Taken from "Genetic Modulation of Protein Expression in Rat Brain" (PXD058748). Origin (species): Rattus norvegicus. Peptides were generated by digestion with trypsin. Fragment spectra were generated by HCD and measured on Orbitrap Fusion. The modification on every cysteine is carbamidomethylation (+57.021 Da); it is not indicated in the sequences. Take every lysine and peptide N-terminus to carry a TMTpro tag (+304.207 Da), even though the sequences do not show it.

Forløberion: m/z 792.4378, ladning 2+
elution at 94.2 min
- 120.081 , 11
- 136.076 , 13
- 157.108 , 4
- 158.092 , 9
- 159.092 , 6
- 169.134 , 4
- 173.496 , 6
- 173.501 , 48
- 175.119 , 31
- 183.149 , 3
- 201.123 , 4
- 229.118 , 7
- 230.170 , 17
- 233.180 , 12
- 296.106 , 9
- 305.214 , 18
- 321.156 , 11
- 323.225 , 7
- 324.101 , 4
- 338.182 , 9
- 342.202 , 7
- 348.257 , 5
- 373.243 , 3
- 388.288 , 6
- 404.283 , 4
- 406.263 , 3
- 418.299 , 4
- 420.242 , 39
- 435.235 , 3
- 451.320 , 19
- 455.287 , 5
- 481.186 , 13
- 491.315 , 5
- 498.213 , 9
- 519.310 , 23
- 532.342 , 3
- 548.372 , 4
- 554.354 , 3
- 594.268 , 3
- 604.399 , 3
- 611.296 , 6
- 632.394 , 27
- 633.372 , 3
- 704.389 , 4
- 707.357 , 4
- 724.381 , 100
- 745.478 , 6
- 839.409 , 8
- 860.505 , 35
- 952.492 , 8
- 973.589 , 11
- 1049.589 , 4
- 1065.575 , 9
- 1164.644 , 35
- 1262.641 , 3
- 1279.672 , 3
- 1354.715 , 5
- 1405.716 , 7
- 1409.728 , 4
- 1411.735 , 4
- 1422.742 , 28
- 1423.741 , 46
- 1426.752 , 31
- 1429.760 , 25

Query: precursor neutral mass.
1582.861 Da = 2 × (m/z − 1.00728).

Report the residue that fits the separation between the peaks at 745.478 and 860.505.
gap=115.027; residue=aspartate (D); residue mass=115.027

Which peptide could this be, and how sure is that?
DVIIDLLCYR, probability 0.90

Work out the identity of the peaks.
175.119 y1 +R | 338.182 y2 +Y | 498.213 y3 +C | 611.296 y4 +L | 724.381 y5 +L | 839.409 y6 +D | 952.492 y7 +I | 1065.575 y8 +I | 1164.644 y9 +V | 420.242 b1 +D | 519.310 b2 +V | 632.394 b3 +I | 745.478 b4 +I | 860.505 b5 +D | 973.589 b6 +L | 157.108 y1-H2O | 158.092 y1-NH3 | 321.156 y2-NH3 | 481.186 y3-NH3 | 594.268 y4-NH3 | 707.357 y5-NH3 | 491.315 a2 | 604.399 a3 | 201.123 int ID-CO | 229.118 int ID | 296.106 int CY-CO | 324.101 int CY | 342.202 int IID | 455.287 int IIDL | 136.076 imm. Y | 305.214 intact tag

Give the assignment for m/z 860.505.
For m/z 860.505, the assignment is b5: the first 5 residues (DVIID), charge 1+.

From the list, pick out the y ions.
y1, y2, y3, y4, y5, y6, y7, y8 and y9.